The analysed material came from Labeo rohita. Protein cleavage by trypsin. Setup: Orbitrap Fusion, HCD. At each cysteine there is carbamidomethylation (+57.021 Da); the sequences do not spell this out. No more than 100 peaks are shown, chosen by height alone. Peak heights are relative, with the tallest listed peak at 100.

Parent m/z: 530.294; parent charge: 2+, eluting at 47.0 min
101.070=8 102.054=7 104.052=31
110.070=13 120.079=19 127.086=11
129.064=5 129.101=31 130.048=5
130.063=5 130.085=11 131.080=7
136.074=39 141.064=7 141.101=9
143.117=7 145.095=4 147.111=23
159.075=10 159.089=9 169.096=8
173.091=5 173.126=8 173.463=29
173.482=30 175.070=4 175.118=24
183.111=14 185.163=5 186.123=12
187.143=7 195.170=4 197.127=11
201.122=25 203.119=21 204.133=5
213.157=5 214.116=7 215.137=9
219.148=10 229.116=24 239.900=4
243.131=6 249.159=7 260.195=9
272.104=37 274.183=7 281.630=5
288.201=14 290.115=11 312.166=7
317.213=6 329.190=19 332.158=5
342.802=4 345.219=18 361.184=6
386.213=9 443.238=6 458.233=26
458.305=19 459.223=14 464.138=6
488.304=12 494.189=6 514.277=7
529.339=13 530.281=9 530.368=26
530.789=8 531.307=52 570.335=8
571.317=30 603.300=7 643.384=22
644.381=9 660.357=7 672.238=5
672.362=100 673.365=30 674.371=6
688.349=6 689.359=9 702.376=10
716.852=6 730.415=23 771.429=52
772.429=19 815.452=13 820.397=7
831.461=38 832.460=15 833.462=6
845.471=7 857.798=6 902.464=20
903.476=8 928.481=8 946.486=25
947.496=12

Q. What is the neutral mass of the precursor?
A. Subtract 1.00728 from the m/z and multiply the result by 2: 1058.573 Da.

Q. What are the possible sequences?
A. LDTSNALAVR [0.99]

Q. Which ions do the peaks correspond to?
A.
mz,ion
175.118,y1
274.183,y2
345.219,y3
458.305,y4
643.384,y6
730.415,y7
831.461,y8
946.486,y9
229.116,b2
928.481,y9-H2O
201.122,a2
832.460,y8 isotope
833.462,y8 2nd isotope
947.496,y9 isotope

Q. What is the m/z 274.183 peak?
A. At m/z 274.183: y2, corresponding to the last 2 residues (VR), charge 1+.

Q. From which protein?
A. Glutamate carboxypeptidase 2 (H4Q32_013421, A0ABQ8M1E0), residues 673 to 682; number of other genes with the same peptide: 1.

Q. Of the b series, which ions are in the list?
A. b2.

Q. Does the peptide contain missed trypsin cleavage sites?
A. The peptide contains none.